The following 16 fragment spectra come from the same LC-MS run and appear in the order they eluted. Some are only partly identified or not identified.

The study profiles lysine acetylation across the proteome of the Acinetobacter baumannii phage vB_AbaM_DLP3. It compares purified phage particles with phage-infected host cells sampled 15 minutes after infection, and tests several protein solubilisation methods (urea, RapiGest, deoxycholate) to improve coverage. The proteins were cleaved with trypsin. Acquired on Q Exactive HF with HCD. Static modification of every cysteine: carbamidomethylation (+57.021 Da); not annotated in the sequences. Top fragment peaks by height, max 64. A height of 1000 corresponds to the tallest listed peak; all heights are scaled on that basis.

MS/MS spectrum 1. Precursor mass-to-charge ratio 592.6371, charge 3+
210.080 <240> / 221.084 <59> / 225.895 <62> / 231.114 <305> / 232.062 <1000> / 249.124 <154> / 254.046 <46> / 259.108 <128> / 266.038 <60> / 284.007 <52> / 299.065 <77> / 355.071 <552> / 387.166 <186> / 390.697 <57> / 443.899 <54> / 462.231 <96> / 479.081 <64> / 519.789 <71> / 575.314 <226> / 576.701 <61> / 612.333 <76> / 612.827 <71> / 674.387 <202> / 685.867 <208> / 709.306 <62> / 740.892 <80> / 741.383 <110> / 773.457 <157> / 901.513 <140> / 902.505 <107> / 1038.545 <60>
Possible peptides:
1. EFQFGQHQVVLETGR as its M+1 isotope | 99%
Modified residues: none
Bond coverage: 8 of 14
Stretches of unproven order: E1-Q3, G5-Q6, E12-R15
What each peak is: 575.314 (y_5), 685.867 (y_12 2+), 674.387 (y_6), 387.166 (b_3-H2O), 773.457 (y_7), 249.124 (a_2), 901.513 (y_8), 259.108 (b_2-H2O), 741.383 (y_13-NH3 2+), 462.231 (y_4), 740.892 (y_13-H2O 2+), 612.333 (y_11 2+), 519.789 (y_9 2+)

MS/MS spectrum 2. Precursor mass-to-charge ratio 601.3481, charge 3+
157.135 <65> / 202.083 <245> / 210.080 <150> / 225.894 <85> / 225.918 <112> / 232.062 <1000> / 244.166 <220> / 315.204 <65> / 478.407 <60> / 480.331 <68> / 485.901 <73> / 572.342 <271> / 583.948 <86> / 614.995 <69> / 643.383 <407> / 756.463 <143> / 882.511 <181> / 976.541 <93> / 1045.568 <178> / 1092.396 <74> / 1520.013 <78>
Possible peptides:
1. SNVTKPVVGYIAGVTAPK as its M+1 isotope | 90%
Modified residues: none
Bond coverage: 8 of 17
Stretches of unproven order: S1-N2, V3-V8, G13-T15, P17-K18
What each peak is: 643.383 (y_7), 572.342 (y_6), 202.083 (b_2), 244.166 (y_2), 882.511 (b_9), 1045.568 (b_10), 756.463 (y_8), 976.541 (y_10), 315.204 (y_3)

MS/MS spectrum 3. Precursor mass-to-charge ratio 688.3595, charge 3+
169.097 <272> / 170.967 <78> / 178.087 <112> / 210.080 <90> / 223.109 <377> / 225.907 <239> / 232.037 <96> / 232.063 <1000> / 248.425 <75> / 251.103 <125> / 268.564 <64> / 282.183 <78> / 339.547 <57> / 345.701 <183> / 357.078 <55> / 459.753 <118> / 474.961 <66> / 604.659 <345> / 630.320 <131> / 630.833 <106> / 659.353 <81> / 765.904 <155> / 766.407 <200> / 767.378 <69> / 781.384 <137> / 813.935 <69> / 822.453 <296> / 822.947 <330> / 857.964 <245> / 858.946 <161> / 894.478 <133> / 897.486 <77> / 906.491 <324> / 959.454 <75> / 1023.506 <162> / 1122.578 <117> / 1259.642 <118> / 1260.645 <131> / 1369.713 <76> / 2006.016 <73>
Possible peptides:
1. YSPALGTIHVELSQYQQK as its M+1 isotope | 99%
Modified residues: none
Bond coverage: 9 of 17
Stretches of unproven order: Y1-S2, G6-I8, S13-K18
What each peak is: 223.109 (a_2), 604.659 (y_16 3+), 906.491 (y_16 2+), 822.453 (y_14 2+), 857.964 (y_15 2+), 766.407 (y_13 2+ 13C), 1023.506 (y_8), 765.904 (y_13 2+), 781.384 (y_6), 894.478 (y_7), 1260.645 (y_10 13C), 630.320 (y_10 2+), 251.103 (b_2), 1259.642 (y_10), 1122.578 (y_9), 282.183 (internal PAL), 897.486 (y_16-H2O 2+), 813.935 (y_14-NH3 2+)

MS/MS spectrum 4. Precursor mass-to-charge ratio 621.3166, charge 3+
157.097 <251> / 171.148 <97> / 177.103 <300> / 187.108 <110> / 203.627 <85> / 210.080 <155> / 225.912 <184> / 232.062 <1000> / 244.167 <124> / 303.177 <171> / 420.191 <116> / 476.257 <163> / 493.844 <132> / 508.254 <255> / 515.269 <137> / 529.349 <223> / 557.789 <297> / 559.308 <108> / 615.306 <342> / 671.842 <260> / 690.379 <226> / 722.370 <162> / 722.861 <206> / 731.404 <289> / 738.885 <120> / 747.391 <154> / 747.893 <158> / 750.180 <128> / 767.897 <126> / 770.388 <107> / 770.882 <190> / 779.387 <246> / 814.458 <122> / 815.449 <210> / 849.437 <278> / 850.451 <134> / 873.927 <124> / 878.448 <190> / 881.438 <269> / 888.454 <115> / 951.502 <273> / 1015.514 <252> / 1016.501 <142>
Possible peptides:
1. VGFNTIDVHM[Oxidation]SDLLAGR as its M+1 isotope | 99%
Modified residues: oxidation on M10
Bond coverage: 12 of 16
Stretches of unproven order: S11-D12, A15-R17
What each peak is: 615.306 (y_11 2+), 557.789 (y_10 2+), 731.404 (y_7), 849.437 (y_16-CH4SO 2+), 951.502 (y_9-CH4SO), 881.438 (y_16 2+), 671.842 (y_12 2+), 508.254 (y_9 2+), 1015.514 (y_9), 157.097 (b_2), 779.387 (y_14 2+), 529.349 (y_5), 878.448 (y_8), 770.882 (b_14-H2O 2+), 303.177 (y_3), 476.257 (y_9-CH4SO 2+), 722.370 (y_13 2+), 747.893 (y_14-CH4SO 2+ 13C), 747.391 (y_14-CH4SO 2+), 420.191 (internal GFNT), 770.388 (y_14-H2O 2+)

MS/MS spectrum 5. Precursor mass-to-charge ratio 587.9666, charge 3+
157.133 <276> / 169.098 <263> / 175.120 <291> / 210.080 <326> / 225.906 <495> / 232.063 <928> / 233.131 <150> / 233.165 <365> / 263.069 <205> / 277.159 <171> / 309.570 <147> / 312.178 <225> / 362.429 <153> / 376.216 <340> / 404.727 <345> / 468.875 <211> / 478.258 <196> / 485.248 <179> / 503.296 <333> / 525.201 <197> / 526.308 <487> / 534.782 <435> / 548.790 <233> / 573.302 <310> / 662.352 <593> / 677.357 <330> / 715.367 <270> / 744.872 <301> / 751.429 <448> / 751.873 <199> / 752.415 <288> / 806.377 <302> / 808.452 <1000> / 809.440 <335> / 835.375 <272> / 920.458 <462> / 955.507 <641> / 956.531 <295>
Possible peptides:
1. APYVDM[Oxidation]IFGPQTLHR as its M+1 isotope | 99%
Modified residues: oxidation on M6
Bond coverage: 8 of 14
Stretches of unproven order: A1-P2, V4-I7, P10-Q11, T12-L13
What each peak is: 808.452 (y_7), 955.507 (y_8), 526.308 (y_4), 751.429 (y_6), 404.727 (y_7 2+), 376.216 (y_6 2+), 806.377 (b_7), 175.120 (y_1), 715.367 (y_12 2+), 169.098 (b_2), 312.178 (y_2), 525.201 (internal YVDM[Oxidation]), 478.258 (y_8 2+)

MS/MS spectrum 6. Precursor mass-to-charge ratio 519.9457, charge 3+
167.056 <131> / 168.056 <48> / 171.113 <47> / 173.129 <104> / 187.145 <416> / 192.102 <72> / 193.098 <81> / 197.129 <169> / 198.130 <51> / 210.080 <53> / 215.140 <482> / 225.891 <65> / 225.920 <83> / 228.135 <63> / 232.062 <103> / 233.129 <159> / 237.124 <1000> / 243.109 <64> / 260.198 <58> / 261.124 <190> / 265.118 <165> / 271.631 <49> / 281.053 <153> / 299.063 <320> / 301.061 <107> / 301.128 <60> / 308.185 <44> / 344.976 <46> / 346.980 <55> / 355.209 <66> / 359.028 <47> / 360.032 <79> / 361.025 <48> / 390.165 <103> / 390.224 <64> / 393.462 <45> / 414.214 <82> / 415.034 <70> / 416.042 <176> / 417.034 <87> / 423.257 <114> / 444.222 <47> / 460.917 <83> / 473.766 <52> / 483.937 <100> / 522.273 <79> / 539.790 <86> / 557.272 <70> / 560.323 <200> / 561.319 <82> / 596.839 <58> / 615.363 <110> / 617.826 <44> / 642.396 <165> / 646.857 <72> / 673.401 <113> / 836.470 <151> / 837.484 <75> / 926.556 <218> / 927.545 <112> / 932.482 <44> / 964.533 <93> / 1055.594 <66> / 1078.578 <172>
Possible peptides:
1. TYTLNQYIHYLK as its M+1 isotope | 99%
Modified residues: none
Bond coverage: 8 of 11
Stretches of unproven order: T1-Y2, T3-L4, L11-K12
What each peak is: 237.124 (a_2), 560.323 (y_4), 1078.578 (y_8), 265.118 (b_2), 836.470 (y_6), 423.257 (y_3), 673.401 (y_5), 964.533 (y_7), 539.790 (y_8 2+), 414.214 (internal YIH), 646.857 (y_10 2+), 260.198 (y_2)

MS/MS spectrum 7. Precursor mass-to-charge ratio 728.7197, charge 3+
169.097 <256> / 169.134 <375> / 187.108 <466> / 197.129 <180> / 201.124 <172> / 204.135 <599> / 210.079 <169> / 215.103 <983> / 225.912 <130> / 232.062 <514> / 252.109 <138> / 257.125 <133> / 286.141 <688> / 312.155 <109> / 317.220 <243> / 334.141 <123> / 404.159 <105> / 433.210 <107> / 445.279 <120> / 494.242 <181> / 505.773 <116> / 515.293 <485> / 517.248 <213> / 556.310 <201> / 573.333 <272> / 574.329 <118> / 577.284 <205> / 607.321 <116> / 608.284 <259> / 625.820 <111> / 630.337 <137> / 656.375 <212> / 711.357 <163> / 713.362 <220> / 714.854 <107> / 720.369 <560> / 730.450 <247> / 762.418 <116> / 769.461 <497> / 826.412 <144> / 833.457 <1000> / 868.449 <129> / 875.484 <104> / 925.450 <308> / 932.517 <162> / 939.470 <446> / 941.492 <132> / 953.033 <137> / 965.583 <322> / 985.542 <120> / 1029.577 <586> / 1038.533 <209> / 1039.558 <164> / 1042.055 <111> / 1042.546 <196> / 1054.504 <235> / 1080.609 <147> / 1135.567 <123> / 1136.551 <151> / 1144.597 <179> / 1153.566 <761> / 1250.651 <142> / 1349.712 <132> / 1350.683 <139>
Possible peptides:
1. VDAFLNHQIDPVLM[Oxidation]QQIGK as its M+2 isotope | 99%
Modified residues: oxidation on M14
Bond coverage: 14 of 18
Stretches of unproven order: L5-Q8, G18-K19
What each peak is: 833.457 (y_7), 215.103 (b_2), 1153.566 (b_10), 286.141 (b_3), 204.135 (y_2), 1029.577 (y_9), 720.369 (y_6), 769.461 (y_7-CH4SO), 515.293 (y_9 2+), 187.108 (a_2), 169.134 (internal PV-CO), 965.583 (y_9-CH4SO), 925.450 (b_8), 573.333 (y_5), 317.220 (y_3), 713.362 (internal PVLM[Oxidation]QQ), 517.248 (internal LM[Oxidation]QQ), 656.375 (y_6-CH4SO), 1038.533 (b_9), 577.284 (b_10 2+), 556.310 (y_5-NH3), 197.129 (internal PV), 1144.597 (y_10), 932.517 (y_8), 1136.551 (b_10-NH3), 1080.609 (y_10-CH4SO), 252.109 (internal NH), 257.125 (internal QQ), 1349.712 (b_12), 334.141 (internal DAF), 1135.567 (b_10-H2O), 445.279 (y_4), 625.820 (b_11 2+), 1042.055 (y_18 2+), 312.155 (internal DPV), 433.210 (b_4), 404.159 (internal M[Oxidation]QQ), 875.484 (y_15 2+)

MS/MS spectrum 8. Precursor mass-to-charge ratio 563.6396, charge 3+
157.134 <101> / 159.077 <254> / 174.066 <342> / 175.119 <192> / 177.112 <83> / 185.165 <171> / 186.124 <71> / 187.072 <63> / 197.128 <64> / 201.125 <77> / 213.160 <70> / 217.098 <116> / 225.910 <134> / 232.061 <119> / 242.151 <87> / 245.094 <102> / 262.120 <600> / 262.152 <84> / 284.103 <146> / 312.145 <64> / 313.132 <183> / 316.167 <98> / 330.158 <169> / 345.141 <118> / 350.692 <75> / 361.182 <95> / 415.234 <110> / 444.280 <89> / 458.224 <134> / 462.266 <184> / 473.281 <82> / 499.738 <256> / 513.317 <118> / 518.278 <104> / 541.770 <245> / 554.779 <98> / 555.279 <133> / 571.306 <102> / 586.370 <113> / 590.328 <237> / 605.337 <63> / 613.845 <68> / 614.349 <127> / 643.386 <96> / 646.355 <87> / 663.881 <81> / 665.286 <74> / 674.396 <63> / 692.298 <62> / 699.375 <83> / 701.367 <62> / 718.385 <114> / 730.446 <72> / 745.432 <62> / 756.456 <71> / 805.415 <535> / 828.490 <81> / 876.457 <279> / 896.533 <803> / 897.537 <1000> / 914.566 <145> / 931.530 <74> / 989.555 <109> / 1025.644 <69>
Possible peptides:
1. SAADLIQLASQQTVSR as its M+1 isotope | 99%
Modified residues: none
Bond coverage: 12 of 15
Stretches of unproven order: S1-A2, A3-D4, T13-V14
What each peak is: 805.415 (y_7), 876.457 (y_8), 159.077 (b_2), 590.328 (y_5), 175.119 (y_1), 462.266 (y_4), 458.224 (b_5), 345.141 (b_4), 718.385 (y_6), 571.306 (b_6), 262.152 (y_2), 699.375 (b_7), 663.881 (y_12-NH3 2+), 350.692 (y_6-H2O 2+), 701.367 (y_6-NH3)

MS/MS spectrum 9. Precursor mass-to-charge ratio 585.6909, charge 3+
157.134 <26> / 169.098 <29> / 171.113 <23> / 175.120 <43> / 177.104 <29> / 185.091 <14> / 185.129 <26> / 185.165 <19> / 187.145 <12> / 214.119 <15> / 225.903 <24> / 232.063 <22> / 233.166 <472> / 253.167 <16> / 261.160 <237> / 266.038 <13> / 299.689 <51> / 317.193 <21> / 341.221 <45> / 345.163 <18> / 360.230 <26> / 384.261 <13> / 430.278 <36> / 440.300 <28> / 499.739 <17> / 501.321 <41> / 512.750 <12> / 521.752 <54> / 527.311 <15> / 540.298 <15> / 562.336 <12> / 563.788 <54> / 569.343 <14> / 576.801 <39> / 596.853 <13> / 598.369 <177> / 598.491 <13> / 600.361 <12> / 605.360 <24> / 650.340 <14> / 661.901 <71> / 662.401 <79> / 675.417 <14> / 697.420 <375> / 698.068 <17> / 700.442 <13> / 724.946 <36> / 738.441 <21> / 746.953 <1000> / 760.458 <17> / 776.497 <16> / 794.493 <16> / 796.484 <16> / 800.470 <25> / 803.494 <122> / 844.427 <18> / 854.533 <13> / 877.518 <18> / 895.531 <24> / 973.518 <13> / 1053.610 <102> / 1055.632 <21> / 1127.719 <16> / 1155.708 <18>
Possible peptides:
1. FLVALRPGVTTPALAAR as its M+2 isotope | 99%
Modified residues: none
Bond coverage: 13 of 16
Stretches of unproven order: P7-G8
What each peak is: 746.953 (y_15 2+), 233.166 (a_2), 697.420 (y_14 2+), 261.160 (b_2), 598.369 (y_6), 803.494 (y_16 2+), 1053.610 (y_11), 662.401 (b_13 2+), 661.901 (y_13 2+), 299.689 (y_6 2+), 175.120 (y_1), 501.321 (y_5), 430.278 (y_4), 169.098 (internal PA), 440.300 (internal VALR), 185.129 (internal AL), 360.230 (b_3), 157.134 (internal AL-CO), 800.470 (y_8), 605.360 (y_12 2+), 171.113 (internal VA), 317.193 (y_3), 738.441 (y_15-NH3 2+), 1155.708 (b_11), 794.493 (y_16-H2O 2+), 527.311 (y_11 2+), 569.343 (b_11-H2O 2+), 854.533 (b_8), 700.442 (b_6), 596.853 (y_12-NH3 2+)

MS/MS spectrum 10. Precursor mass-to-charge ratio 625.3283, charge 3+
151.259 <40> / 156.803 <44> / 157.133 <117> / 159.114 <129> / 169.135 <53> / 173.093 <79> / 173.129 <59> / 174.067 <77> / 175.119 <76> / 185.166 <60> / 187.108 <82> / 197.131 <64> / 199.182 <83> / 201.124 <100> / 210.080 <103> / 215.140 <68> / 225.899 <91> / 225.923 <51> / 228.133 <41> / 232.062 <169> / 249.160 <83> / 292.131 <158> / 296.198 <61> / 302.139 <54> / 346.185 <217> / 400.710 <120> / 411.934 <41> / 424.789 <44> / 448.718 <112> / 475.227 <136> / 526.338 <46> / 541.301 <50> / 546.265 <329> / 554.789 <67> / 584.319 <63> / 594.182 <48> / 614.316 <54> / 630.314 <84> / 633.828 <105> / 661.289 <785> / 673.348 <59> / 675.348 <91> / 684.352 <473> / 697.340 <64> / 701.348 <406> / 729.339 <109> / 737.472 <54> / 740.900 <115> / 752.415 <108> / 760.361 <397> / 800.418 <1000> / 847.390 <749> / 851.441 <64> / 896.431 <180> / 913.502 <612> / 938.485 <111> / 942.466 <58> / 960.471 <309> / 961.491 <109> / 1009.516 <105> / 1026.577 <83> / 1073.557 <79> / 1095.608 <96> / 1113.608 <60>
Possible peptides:
1. KGDTVEAVILSVDAEGNR as its M+1 isotope | 99%
Modified residues: none
Bond coverage: 11 of 17
Stretches of unproven order: K1-E6, G16-N17
What each peak is: 800.418 (b_8), 661.289 (y_6), 847.390 (y_8), 913.502 (b_9), 701.348 (b_7), 760.361 (y_7), 546.265 (y_5), 960.471 (y_9), 346.185 (y_3), 475.227 (y_4), 159.114 (internal SV-CO), 400.710 (b_8 2+), 201.124 (internal TV), 1095.608 (b_11-H2O), 630.314 (b_6), 1026.577 (b_10), 187.108 (internal SV), 1073.557 (y_10), 175.119 (y_1), 1113.608 (b_11), 173.129 (internal TV-CO), 673.348 (a_7), 942.466 (y_9-H2O)

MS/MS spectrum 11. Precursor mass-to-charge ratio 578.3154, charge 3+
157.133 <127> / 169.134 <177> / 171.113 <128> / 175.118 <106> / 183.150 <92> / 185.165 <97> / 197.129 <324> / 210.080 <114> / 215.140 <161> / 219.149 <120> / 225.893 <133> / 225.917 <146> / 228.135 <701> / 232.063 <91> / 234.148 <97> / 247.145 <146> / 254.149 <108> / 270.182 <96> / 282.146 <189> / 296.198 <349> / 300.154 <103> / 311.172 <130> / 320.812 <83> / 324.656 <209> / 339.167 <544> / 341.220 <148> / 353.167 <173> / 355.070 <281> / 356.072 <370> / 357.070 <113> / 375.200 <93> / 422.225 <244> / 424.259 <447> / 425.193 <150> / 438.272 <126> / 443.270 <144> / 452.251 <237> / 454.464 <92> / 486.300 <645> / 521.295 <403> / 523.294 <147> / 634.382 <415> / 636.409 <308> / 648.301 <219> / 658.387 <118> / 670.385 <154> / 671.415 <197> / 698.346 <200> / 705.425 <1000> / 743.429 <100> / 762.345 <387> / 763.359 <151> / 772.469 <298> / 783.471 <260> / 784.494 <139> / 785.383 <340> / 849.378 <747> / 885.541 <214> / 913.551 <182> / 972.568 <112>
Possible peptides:
1. LNIPVVFVSGGPM[Oxidation]EAGK as its M+2 isotope | 99%
Modified residues: oxidation on M13
Bond coverage: 9 of 16
Stretches of unproven order: L1-N2, P12-K17
What each peak is: 849.378 (y_9), 228.135 (b_2), 424.259 (internal NIPV), 762.345 (y_8), 296.198 (internal PVV), 785.383 (y_9-CH4SO), 636.409 (b_6), 783.471 (b_7), 648.301 (y_6), 324.656 (y_6 2+), 698.346 (y_8-CH4SO), 353.167 (y_7 2+), 425.193 (y_9 2+), 341.220 (b_3), 443.270 (internal PVVF), 438.272 (b_4)

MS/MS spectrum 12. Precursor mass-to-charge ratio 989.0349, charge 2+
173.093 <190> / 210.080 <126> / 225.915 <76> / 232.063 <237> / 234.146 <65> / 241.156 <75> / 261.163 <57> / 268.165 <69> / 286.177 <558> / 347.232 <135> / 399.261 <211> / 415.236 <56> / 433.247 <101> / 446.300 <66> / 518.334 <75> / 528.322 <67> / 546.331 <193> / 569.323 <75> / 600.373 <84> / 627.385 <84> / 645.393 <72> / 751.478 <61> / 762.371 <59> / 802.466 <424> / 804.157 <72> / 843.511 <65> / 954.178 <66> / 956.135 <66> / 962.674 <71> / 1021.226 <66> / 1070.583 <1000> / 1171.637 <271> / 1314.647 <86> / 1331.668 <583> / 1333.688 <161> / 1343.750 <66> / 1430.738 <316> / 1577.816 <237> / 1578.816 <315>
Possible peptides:
1. TALLFVCTPGNPTGTVLSK as its M+1 isotope | 99%
Modified residues: only the fixed ones
Bond coverage: 11 of 18
Stretches of unproven order: T1-A2, P9-N11, P12-T15, S18-K19
What each peak is: 1070.583 (y_11), 1331.668 (y_13), 286.177 (b_3), 802.466 (y_8), 1430.738 (y_14), 1578.816 (y_15 13C), 1171.637 (y_12), 1577.816 (y_15), 399.261 (b_4), 546.331 (b_5), 173.093 (b_2), 347.232 (y_3), 1314.647 (y_13-NH3), 627.385 (b_6-H2O), 518.334 (a_5), 645.393 (b_6), 268.165 (b_3-H2O), 528.322 (b_5-H2O), 446.300 (y_4), 234.146 (y_2), 261.163 (internal LF)

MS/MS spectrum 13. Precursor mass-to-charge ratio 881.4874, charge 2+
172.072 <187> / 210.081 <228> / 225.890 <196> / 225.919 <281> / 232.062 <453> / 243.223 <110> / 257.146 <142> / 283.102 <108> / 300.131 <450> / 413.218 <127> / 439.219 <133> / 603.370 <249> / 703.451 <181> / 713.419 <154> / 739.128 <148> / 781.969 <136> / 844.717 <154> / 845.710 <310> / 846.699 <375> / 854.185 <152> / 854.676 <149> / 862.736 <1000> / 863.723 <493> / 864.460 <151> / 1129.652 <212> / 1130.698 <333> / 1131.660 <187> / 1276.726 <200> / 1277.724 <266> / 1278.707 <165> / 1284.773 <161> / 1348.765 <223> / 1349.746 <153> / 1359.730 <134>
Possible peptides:
1. GNQLAM[Oxidation]GTGLVVLETIK as its M+2 isotope | 75%
2. none of these | 25%
What each peak is: 300.131 (b_3), 1277.724 (y_12 13C), 603.370 (y_5), 1276.726 (y_12), 172.072 (b_2), 413.218 (b_4), 283.102 (b_3-NH3)

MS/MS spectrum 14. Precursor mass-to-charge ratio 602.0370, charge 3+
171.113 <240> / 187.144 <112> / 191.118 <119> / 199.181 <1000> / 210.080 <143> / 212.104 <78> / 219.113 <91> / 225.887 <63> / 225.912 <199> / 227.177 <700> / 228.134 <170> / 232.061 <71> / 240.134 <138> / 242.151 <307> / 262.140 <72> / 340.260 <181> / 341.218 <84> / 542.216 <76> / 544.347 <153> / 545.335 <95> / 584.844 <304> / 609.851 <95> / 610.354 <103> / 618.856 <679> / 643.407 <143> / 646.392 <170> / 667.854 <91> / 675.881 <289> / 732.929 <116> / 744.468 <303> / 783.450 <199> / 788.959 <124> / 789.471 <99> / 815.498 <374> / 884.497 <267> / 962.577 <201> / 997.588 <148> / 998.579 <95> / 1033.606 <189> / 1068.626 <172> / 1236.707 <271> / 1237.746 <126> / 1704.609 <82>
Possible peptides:
1. LIIINPAALTHTSVALR as its M+1 isotope | 99%
Modified residues: none
Bond coverage: 10 of 16
Stretches of unproven order: P6-A7, S13-R17
What each peak is: 199.181 (a_2), 227.177 (b_2), 618.856 (y_12 2+), 675.881 (y_13 2+), 1236.707 (y_12), 884.497 (y_8), 171.113 (internal VA), 783.450 (y_7), 340.260 (b_3), 1068.626 (y_10), 646.392 (y_6), 228.134 (internal IN), 997.588 (y_9), 240.134 (internal PAA), 788.959 (y_15 2+), 610.354 (y_12-NH3 2+), 609.851 (y_12-H2O 2+), 545.335 (y_5), 341.218 (internal IIN), 212.104 (internal NP)

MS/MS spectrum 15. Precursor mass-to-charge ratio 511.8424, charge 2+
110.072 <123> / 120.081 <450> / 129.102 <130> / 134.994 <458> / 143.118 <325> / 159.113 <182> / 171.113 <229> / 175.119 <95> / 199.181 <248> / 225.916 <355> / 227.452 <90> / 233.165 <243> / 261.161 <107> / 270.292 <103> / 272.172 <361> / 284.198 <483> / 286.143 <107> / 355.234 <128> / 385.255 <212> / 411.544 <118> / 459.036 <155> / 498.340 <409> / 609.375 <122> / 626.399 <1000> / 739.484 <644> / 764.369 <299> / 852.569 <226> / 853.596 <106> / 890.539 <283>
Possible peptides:
1. GLLIQLLPR | 99%
Modified residues: none
Bond coverage: 7 of 8
Stretches of unproven order: G1-L2
What each peak is: 626.399 (y_5), 739.484 (y_6), 284.198 (b_3), 498.340 (y_4), 272.172 (y_2), 143.118 (a_2), 171.113 (b_2), 852.569 (y_7), 385.255 (y_3), 355.234 (internal LIQ), 609.375 (y_5-NH3), 175.119 (y_1)

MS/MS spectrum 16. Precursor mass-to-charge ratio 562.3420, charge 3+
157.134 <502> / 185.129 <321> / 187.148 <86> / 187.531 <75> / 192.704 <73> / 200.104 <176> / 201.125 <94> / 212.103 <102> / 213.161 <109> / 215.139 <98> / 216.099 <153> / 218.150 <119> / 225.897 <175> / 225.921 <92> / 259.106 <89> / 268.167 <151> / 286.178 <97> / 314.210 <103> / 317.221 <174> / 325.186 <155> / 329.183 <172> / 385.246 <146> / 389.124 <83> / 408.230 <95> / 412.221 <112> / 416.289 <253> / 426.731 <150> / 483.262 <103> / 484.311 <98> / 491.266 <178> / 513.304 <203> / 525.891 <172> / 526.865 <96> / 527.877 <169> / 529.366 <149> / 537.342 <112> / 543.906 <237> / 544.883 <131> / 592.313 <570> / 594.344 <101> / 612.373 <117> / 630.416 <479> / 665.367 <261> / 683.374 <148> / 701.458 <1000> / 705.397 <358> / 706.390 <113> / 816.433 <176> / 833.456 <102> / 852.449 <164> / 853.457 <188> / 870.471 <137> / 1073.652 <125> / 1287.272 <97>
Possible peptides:
1. ALTNLVGNSLATIVVAK as its M+1 isotope | 99%
Modified residues: none
Bond coverage: 11 of 16
Stretches of unproven order: A1-L2, N4-L5, G7-S9, A16-K17
What each peak is: 701.458 (y_7), 157.134 (a_2), 630.416 (y_6), 185.129 (b_2), 416.289 (y_4), 513.304 (b_5), 853.457 (b_9-NH3), 317.221 (y_3), 329.183 (internal LTN), 852.449 (b_9-H2O), 216.099 (internal TN), 268.167 (b_3-H2O), 529.366 (y_5), 385.246 (internal ATIV), 870.471 (b_9), 218.150 (y_2), 612.373 (b_6), 213.161 (internal LV), 314.210 (internal TIV), 215.139 (internal LT), 286.178 (b_3), 201.125 (y_2-NH3), 259.106 (internal GNS)